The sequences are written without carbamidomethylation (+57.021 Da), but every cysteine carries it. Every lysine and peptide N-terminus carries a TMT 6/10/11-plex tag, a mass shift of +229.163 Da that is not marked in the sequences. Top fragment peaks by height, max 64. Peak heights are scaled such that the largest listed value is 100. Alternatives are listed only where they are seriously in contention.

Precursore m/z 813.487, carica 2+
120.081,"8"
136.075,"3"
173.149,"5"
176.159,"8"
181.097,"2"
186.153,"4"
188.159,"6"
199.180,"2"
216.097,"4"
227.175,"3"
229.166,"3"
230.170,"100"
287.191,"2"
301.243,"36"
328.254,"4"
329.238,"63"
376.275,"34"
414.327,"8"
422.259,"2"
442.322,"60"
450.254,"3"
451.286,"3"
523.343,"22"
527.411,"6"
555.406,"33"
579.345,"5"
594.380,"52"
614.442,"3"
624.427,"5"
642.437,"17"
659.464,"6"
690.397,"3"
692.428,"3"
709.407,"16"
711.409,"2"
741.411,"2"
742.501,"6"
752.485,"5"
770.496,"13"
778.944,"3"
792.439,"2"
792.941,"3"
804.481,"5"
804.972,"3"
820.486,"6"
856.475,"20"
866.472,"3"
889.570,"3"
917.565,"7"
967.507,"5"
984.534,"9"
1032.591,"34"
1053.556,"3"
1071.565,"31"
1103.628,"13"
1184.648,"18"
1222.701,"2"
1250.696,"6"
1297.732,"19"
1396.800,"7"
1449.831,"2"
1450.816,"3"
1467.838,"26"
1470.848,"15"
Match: VLLSQFDAFK - confident
Modifications: only the fixed ones
Formula: C72[13C]8H126N14[15N]2O19
Monoisotopic mass: 1624.9594 Da
Explained intensity: 83%
Bond coverage: 9 of 9
Precursor neutral mass: 1624.959 Da
Interpreted peaks: y1 376.275, y2 523.343, y3 594.380, y4 709.407, y5 856.475, y6 984.534, y7 1071.565, y8 1184.648, y9 1297.732, b1 329.238, b2 442.322, b3 555.406, b4 642.437, b5 770.496, b6 917.565, b7 1032.591, b8 1103.628, b9 1250.696, y6-NH3 967.507, y7-H2O 1053.556, b4-H2O 624.427, b5-H2O 752.485, a1 301.243, a2 414.327, a3 527.411, a4 614.442, a5 742.501, a6 889.570, a9 1222.701, precursor-H2O^2 804.481, precursor-NH3^2 804.972, LL-CO internal 199.180, SQ internal 216.097, LL internal 227.175, Imm-F 120.081, intact tag 230.170

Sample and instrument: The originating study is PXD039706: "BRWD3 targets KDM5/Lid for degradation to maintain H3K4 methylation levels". The sample under study is from Drosophila melanogaster. Protease: trypsin. MS/MS on Orbitrap Fusion, fragmentation by HCD.